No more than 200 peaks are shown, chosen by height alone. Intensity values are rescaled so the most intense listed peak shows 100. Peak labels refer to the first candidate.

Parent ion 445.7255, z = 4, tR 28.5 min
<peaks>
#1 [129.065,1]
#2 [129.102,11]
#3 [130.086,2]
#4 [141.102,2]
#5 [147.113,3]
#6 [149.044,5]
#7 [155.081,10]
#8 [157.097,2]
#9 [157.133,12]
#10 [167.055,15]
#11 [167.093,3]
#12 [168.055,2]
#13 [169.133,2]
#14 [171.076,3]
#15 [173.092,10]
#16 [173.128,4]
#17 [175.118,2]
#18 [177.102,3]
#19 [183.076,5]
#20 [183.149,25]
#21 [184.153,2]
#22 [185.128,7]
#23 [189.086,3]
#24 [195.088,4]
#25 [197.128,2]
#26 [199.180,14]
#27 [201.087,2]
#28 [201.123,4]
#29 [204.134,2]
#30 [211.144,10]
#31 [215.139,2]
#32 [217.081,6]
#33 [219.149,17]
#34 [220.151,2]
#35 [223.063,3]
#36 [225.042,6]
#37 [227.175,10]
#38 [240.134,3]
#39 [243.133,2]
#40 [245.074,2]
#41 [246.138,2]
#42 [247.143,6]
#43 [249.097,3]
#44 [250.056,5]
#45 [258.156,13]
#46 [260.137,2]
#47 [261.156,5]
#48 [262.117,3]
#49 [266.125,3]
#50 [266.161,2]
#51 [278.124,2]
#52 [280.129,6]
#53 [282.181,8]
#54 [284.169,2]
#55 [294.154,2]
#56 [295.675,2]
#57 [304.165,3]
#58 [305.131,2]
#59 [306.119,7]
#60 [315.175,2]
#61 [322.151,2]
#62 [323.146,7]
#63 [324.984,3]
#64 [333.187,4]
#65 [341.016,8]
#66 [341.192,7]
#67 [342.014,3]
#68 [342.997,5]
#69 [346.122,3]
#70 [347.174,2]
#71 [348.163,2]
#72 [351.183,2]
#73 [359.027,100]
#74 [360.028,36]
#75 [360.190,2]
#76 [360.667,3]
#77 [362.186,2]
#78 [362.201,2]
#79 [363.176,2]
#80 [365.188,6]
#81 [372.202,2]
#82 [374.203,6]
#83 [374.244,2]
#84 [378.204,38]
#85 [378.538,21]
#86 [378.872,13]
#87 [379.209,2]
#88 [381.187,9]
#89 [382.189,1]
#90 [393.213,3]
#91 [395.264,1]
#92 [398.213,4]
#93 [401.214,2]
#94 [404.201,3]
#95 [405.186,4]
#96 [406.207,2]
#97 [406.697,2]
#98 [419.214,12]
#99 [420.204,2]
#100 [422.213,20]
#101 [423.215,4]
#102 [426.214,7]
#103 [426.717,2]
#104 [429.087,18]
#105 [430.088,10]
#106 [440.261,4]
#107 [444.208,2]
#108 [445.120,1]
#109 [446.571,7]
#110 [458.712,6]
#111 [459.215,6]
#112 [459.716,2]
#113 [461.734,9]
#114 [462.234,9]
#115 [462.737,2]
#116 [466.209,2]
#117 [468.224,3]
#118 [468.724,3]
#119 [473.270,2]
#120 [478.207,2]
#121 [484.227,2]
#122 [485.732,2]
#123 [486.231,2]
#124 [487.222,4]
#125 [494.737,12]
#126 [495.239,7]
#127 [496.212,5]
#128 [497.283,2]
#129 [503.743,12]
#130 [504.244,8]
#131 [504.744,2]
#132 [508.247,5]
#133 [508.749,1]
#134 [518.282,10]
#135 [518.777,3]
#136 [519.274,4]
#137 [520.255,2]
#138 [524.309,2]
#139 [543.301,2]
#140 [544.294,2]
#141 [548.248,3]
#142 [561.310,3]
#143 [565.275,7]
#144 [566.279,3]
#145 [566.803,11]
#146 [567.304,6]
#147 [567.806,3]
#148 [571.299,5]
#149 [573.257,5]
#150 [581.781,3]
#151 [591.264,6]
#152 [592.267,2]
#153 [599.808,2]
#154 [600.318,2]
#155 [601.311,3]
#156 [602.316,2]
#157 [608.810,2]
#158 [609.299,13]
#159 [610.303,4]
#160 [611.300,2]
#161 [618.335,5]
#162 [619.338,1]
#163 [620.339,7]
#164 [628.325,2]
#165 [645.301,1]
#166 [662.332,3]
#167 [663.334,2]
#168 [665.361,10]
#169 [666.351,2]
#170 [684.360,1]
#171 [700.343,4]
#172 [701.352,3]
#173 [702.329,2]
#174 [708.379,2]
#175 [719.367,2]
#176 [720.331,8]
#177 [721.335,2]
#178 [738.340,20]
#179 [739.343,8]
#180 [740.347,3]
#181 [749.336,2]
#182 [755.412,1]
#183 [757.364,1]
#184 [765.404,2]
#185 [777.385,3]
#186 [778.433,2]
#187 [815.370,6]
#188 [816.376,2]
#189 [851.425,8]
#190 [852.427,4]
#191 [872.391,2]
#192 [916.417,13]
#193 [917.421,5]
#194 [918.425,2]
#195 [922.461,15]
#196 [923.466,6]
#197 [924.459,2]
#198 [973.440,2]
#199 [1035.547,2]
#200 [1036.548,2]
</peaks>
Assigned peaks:
- 129.10: y1-H2O
- 130.09: y1-NH3
- 147.11: y1
- 260.14: b4^2
- 266.16: y2-H2O
- 284.17: y2
- 305.13: b2-H2O
- 306.12: b2-NH3
- 323.15: b2
- 341.19: y3
- 365.19: y13^4
- 374.20: b6-H2O^2
- 404.20: b3-H2O
- 405.19: b3-NH3
- 422.21: b3
- 423.22: b3 M+1
- 440.26: y4
- 458.71: y8^2
- 459.22: y8^2 M+1
- 459.72: y8^2 M+2
- 508.25: y9^2
- 508.75: y9^2 M+1
- 571.30: y5
- 581.78: y10^2
- 601.31: b5-NH3
- 602.32: b5-NH3 M+1
- 618.34: b5
- 619.34: b5 M+1
- 700.34: y6
- 701.35: y6 M+1
- 765.40: b6
- 815.37: y7
- 816.38: y7 M+1
- 916.42: y8
- 917.42: y8 M+1
- 918.43: y8 M+2
Match: QH(+57.02)VPVFVTDEMVGHK (0.45); else (+57.02)-QHVPVFVTDEMVGHK (0.30)
The peaks do not settle the modification site.
Measured neutral mass: 1778.873 Da

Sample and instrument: Experimental condition: method: data-dependent acquisition. Proteins were cut into peptides with trypsin. Tandem mass spectra were obtained by HCD.